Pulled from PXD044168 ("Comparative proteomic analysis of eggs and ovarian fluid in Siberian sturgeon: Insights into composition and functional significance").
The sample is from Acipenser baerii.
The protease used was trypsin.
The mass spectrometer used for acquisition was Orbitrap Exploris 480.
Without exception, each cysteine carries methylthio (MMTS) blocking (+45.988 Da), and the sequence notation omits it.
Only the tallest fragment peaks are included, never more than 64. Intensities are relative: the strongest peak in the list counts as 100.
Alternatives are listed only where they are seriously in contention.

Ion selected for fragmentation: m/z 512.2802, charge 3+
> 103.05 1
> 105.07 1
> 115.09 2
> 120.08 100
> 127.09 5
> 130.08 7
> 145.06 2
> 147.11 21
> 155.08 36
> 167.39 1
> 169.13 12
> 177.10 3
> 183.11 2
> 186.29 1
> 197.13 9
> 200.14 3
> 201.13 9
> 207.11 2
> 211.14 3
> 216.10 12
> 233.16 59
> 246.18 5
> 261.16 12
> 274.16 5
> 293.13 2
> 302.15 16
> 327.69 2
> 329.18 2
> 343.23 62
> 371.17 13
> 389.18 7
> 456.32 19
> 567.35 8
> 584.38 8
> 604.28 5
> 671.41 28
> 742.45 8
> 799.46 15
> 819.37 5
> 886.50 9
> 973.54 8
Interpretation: FLPGFSSGASQLPVK
Confidence: 99%
Modified residues: none | Molecular formula: C72H111N17O20 | Precursor mass error: -0.2 ppm | Intensity explained: 86% | Bonds covered: 10 of 14 | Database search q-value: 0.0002 | Residues whose order the peaks leave open: F1-L2, P3-F5, V14-K15
What each peak is: imm F at 120.08, int(PG-CO) at 127.09, y1-NH3 at 130.08, int(SG) at 145.06, int(PG) at 155.08, int(PV-CO) at 169.13, int(PV) at 197.13, int(LP) at 211.14, int(SQ) at 216.10, a2 at 233.16, y2 at 246.18, b2 at 261.16, int(PGF) at 302.15, y6-NH3 2+ at 327.69, int(SQL) at 329.18, y3 at 343.23, int(PGFS) at 389.18, y4 at 456.32, y5-NH3 at 567.35, y5 at 584.38, y6 at 671.41, y7 at 742.45, y8 at 799.46, y9 at 886.50, y10 at 973.54